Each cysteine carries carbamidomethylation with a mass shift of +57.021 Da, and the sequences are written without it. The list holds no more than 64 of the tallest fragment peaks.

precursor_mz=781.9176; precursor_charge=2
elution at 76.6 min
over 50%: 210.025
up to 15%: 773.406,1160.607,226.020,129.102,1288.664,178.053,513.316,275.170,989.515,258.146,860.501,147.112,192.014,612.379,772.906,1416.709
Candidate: RTVGVVTFNGEQQK [0.90]
PTMs: none; Molecular formula: C67H111N21O22; Bonds covered: 6 of 13; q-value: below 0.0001; Species: Pseudomonas putida; Precursor neutral mass: 1561.821 Da; Residues the ladder does not order: R1-V5, T7-F8, N9-E11
Marked peaks: 129.10 = y1-18, 147.11 = y1, 258.15 = y2-17, 275.17 = y2, 513.32 = b5, 612.38 = b6, 772.91 = precursor-18^2, 773.41 = precursor-17^2, 860.50 = b8, 1160.61 = b11, 1288.66 = b12, 1416.71 = b13

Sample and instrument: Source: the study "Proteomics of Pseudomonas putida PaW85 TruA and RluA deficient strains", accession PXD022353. Sample species: Pseudomonas putida KT2440. Sample conditions: strain: PaW85 (KT2440 isogenic); material: whole cells; genotype: rluA deletion; medium: M9 glucose + casamino acids; time: mid-log phase. The protease used was trypsin. The mass spectrometer was LTQ Orbitrap XL.